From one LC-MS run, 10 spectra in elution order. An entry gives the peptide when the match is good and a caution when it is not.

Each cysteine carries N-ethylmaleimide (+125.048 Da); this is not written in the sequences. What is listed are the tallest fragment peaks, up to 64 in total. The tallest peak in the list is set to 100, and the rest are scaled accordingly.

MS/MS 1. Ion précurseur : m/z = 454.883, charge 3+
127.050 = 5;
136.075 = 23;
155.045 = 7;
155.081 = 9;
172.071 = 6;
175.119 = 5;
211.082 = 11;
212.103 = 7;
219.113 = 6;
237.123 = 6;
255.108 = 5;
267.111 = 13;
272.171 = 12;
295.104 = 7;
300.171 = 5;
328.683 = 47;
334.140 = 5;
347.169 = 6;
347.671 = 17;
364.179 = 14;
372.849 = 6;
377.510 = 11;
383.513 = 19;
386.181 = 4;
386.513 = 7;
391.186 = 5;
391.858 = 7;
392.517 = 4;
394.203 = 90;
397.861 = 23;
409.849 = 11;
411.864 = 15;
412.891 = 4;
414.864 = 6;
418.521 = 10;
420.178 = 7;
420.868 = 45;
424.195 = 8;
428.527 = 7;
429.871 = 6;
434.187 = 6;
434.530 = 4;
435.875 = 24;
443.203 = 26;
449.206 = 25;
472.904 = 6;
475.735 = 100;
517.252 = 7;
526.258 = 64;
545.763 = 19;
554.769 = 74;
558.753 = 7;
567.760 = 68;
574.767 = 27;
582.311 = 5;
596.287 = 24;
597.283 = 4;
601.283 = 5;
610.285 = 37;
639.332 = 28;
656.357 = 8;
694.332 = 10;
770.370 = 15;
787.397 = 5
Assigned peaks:
immonium Y	136.08
b2-NH3	155.05
b2	172.07
y1	175.12
b3	255.11
y2	272.17
b4-NH3	295.10
y5^2	300.17
y6^2	328.68
y7^2	394.20
y11^3	397.86
y12^3	435.88
precursor-NH3^3	449.21
y8^2	475.74
y9-H2O^2	517.25
y9^2	526.26
y10-H2O^2	545.76
y10^2	554.77
y5-NH3	582.31
y11^2	596.29
y6-NH3	639.33
y6	656.36
y7-NH3	770.37
y7	787.40
Top hit: GNT[Dehydrated]GTYMGGNRPR [leaning]; or GNTGT[Dehydrated]YMGGNRPR [doubtful]
The site of the modification is ambiguous.

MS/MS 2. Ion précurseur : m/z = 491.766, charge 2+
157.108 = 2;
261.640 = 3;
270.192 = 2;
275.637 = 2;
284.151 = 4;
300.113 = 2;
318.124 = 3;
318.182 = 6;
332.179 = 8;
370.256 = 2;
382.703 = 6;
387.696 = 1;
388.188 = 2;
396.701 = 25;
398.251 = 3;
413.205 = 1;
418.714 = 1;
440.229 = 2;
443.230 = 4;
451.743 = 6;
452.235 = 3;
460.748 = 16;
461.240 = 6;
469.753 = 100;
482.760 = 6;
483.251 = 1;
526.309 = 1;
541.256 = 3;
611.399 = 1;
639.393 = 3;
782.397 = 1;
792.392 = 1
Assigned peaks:
b2	270.19
y2	300.11
a3	370.26
b3	398.25
b7^2	418.71
precursor-H2O^2	482.76
precursor-NH3^2	483.25
Top hit: RIQTAIEK + an aluminium ion in place of three protons (+23.958 Da) (site open) [tentative]

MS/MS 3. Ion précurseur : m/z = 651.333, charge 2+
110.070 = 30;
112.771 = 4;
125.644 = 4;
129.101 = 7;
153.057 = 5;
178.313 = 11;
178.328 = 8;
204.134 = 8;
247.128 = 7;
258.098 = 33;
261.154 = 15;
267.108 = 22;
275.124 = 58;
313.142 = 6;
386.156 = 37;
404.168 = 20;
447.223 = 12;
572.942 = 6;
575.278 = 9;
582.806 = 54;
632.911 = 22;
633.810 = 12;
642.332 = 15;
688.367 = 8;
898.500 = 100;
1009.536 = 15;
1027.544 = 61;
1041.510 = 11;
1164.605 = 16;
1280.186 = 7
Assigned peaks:
immonium H	110.07
y1-H2O	129.10
y2	204.13
a2	247.13
y3	261.15
int. HE	267.11
b2	275.12
b3-H2O	386.16
b3	404.17
y5	447.22
y6	575.28
y11^2	582.81
precursor-H2O^2	642.33
y7	688.37
y9	898.50
y10-H2O	1009.54
y10	1027.54
b9	1041.51
y11	1164.61
Top hit: HHEPIIQGEGGK [tentative]; or HHEPILQGEGGK [tentative]
Mass alone cannot separate the I and L versions.

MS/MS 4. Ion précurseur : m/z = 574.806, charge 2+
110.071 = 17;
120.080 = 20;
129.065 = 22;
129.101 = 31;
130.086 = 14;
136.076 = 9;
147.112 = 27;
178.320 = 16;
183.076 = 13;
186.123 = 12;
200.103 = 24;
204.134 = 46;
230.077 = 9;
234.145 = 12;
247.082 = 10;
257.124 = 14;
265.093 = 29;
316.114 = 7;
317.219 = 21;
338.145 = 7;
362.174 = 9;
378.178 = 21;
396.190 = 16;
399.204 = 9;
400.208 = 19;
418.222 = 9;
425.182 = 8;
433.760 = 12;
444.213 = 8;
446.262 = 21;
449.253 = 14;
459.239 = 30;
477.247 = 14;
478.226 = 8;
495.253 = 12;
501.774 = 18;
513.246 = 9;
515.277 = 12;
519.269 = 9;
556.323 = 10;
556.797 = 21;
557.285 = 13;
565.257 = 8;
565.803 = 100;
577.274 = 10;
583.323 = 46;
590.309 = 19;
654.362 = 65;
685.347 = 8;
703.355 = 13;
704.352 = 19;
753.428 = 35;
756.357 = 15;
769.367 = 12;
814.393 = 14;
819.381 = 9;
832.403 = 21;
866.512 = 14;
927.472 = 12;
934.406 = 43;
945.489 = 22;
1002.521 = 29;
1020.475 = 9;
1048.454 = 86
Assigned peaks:
immonium H	110.07
y1-H2O	129.10
y1-NH3	130.09
y1	147.11
y2-H2O	186.12
y2	204.13
b2-H2O	265.09
y3	317.22
int. AHE	338.15
b3-H2O	378.18
b3	396.19
y8^2	433.76
y4	446.26
b4-H2O	477.25
b4	495.25
y9-NH3^2	501.77
precursor-H2O^2	565.80
y5	583.32
y6	654.36
b6-H2O	685.35
b6	703.36
y7	753.43
b7-H2O	814.39
b7	832.40
y8	866.51
b8-H2O	927.47
b8	945.49
Top hit: EH[Oxidation]IVAHELGK [leaning]

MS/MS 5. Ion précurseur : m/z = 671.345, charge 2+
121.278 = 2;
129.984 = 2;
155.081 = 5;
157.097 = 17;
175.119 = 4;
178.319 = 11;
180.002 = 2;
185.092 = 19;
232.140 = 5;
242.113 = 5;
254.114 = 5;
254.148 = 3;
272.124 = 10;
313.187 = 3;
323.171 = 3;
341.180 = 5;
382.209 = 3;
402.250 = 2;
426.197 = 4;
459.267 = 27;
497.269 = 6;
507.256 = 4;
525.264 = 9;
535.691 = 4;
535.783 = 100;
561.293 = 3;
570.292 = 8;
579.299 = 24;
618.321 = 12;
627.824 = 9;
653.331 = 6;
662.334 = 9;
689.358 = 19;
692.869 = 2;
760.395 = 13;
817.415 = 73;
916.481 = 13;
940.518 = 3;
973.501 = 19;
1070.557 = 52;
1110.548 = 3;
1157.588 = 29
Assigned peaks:
int. PG	155.08
a2	157.10
y1	175.12
b2	185.09
y2	232.14
int. SPG	242.11
b3-H2O	254.11
int. PGV	254.15
b3	272.12
int. SPGV	341.18
int. PGVGA	382.21
b5	426.20
a6	497.27
b6-H2O	507.26
b6	525.26
y12^2	535.78
y5	561.29
y13-H2O^2	570.29
y13^2	579.30
y6	618.32
y14^2	627.82
b8	653.33
precursor-H2O^2	662.33
y7	689.36
y8	760.40
y9	817.42
y10	916.48
y11	973.50
y12	1070.56
b13	1110.55
y13	1157.59
Top hit: SPSPGVGAAGSIEGR [fairly confident]
Molecular formula: C55H92N18O21
Backbone bonds with an ion: 12 of 14

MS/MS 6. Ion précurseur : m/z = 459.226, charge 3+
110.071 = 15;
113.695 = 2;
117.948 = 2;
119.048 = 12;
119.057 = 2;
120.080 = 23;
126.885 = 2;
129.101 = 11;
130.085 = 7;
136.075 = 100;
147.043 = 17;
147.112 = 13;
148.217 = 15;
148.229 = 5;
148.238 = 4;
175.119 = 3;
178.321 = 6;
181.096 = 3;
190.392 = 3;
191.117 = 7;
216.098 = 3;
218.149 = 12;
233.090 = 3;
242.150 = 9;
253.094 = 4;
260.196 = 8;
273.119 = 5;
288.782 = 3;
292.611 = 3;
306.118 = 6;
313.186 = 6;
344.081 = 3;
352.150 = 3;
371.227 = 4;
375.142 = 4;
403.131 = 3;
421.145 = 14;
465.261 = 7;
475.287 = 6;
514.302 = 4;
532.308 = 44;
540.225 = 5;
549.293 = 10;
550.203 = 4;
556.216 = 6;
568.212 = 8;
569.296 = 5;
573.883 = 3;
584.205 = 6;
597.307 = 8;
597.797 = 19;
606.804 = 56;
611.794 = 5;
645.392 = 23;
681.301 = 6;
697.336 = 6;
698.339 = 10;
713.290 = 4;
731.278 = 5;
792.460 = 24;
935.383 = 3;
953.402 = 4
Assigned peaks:
immonium H	110.07
immonium F	120.08
y1-H2O	129.10
y1-NH3	130.09
immonium Y	136.08
y1	147.11
int. SQ	216.10
a2	233.09
int. QI	242.15
y2	260.20
int. GSQ	273.12
b5^2	292.61
y3-NH3	371.23
int. N[Ammonia-loss]EGH	421.15
y8^2	465.26
y4	475.29
y5-H2O	514.30
y5	532.31
y10-H2O^2	549.29
a5	556.22
b5	584.21
y11-H2O^2	597.80
y11^2	606.80
y6	645.39
b6	731.28
y7	792.46
Top hit: YN[Ammonia-loss]EGHFLGSQIK [leaning]

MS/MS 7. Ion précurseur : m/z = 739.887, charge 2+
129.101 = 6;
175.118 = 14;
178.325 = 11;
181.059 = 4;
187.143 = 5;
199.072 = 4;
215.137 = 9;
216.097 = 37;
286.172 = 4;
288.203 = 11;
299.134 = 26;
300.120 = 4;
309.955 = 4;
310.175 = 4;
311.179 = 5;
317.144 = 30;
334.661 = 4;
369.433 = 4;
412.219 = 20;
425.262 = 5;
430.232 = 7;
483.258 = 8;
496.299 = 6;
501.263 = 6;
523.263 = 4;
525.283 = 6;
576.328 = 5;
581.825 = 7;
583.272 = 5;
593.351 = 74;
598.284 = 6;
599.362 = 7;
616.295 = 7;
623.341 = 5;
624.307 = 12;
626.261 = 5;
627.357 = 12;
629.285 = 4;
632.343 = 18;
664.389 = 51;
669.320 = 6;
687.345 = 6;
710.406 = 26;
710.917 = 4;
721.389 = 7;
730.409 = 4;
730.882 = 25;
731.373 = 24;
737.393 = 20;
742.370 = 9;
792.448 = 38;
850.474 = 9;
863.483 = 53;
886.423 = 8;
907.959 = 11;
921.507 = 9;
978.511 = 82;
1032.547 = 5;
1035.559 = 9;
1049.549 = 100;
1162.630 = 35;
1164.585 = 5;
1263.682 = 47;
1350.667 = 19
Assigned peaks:
y1	175.12
int. TL-CO	187.14
b2-NH3	199.07
int. TL	215.14
b2	216.10
y2	288.20
b3-H2O	299.13
b3-NH3	300.12
b3	317.14
b4-H2O	412.22
y3	425.26
b4	430.23
b5-H2O	483.26
y4	496.30
b5	501.26
y10^2	525.28
y5-NH3	576.33
y11^2	581.83
y5	593.35
b6-H2O	598.28
b6	616.30
y12-H2O^2	623.34
y12^2	632.34
y6	664.39
b7-H2O	669.32
precursor-H2O^2	730.88
precursor-NH3^2	731.37
y7	792.45
y8	863.48
b9	886.42
y9	978.51
y10	1049.55
y11	1162.63
y12	1263.68
Top hit: SQTLADAQAPAHIR [confident]
Molecular formula: C62H103N21O21
Backbone bonds with an ion: 12 of 13

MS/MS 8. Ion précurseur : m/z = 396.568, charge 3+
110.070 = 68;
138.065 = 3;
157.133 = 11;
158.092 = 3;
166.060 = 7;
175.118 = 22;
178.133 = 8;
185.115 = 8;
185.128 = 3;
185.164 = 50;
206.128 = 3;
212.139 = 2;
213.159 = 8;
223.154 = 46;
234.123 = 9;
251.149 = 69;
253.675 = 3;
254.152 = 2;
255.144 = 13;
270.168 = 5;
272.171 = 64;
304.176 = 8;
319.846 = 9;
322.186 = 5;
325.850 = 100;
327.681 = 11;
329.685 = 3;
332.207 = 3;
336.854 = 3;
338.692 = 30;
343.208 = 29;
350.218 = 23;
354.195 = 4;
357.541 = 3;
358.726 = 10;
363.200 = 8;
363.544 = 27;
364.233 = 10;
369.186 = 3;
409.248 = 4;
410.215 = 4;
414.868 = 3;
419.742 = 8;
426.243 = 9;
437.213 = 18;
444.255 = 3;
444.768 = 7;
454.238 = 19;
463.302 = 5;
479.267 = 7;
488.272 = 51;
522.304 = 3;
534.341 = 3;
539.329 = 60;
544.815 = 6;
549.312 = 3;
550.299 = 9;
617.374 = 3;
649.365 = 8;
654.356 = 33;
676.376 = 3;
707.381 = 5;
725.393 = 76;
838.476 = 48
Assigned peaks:
immonium H	110.07
int. LA-CO	157.13
y1-NH3	158.09
y1	175.12
int. LA	185.13
a2	185.16
b2	213.16
int. LH-CO	223.15
int. LH	251.15
y2-NH3	255.14
y5^2	270.17
y2	272.17
int. HLA	322.19
y9^3	325.85
y6^2	327.68
b3-H2O	332.21
y3	343.21
b3	350.22
y7-H2O^2	354.20
y7^2	363.20
y10^3	363.54
int. LHL	364.23
y8^2	419.74
y4	426.24
int. HLAD	437.21
b4	463.30
y9-H2O^2	479.27
y9^2	488.27
y5-NH3	522.30
b5	534.34
y5	539.33
y10^2	544.82
b6	649.37
y6	654.36
y7-H2O	707.38
y7	725.39
y8	838.48
Top hit: VLHLADLT[Dehydrated]APR [fairly confident]
Molecular formula: C54H90N16O14
Backbone bonds with an ion: 10 of 10

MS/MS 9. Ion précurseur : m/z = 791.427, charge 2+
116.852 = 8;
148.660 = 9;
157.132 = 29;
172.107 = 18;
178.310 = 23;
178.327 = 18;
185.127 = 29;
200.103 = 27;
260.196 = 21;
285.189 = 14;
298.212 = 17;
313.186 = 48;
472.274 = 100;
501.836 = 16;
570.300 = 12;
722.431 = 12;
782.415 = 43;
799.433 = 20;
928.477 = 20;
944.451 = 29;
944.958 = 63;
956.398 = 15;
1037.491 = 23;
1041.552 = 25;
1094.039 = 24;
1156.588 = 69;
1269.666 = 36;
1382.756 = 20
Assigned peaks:
int. AL-CO	157.13
a2	172.11
int. AL	185.13
b2	200.10
y2	260.20
a3	285.19
int. ALL	298.21
b3	313.19
y4	472.27
precursor-H2O^2	782.42
y7	799.43
y8	928.48
y9	1041.55
y10	1156.59
y11	1269.67
y12	1382.76
Top hit: QALLDLENNVPDLK [confident]
Molecular formula: C69H116N18O24
Backbone bonds with an ion: 8 of 13

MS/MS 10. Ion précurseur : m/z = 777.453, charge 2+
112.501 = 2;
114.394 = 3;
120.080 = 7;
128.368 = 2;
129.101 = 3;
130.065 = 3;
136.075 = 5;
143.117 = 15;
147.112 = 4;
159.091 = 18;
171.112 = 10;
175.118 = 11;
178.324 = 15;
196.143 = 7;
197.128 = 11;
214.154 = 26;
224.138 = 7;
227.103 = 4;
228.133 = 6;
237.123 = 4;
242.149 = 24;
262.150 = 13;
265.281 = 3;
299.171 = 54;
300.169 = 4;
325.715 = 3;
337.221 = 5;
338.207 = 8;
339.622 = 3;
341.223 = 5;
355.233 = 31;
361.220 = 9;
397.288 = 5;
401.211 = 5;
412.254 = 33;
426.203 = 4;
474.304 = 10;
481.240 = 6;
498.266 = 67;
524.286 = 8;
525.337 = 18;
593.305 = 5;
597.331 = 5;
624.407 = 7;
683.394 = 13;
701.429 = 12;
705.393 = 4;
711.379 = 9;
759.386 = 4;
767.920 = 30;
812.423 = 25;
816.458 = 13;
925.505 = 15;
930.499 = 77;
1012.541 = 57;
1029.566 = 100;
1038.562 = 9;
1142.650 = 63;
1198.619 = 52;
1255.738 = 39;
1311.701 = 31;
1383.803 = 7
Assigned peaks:
a2	143.12
b2	171.11
y1	175.12
int. QL-CO	214.15
int. VQ	228.13
int. QL	242.15
y2	262.15
b3	299.17
int. QLL	355.23
y3	361.22
b4	412.25
y4	474.30
b5	525.34
b6	624.41
y12-H2O^2	683.39
y6	701.43
y7	816.46
y8	930.50
y9-NH3	1012.54
y9	1029.57
y10	1142.65
y11	1255.74
y12	1383.80
Top hit: AVQLLVNDNLLVSR [confident]
Molecular formula: C68H120N20O21
Backbone bonds with an ion: 11 of 13

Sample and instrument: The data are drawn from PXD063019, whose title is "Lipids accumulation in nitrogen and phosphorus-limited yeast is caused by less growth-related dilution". Species in the dataset: Yarrowia lipolytica and Rhodotorula toruloides. The sample: strain: IFO0880; material: cells; method: label-free data-dependent acquisition, Orbitrap Fusion Lumos. The digest was prepared with trypsin. Ion dissociation was performed by HCD.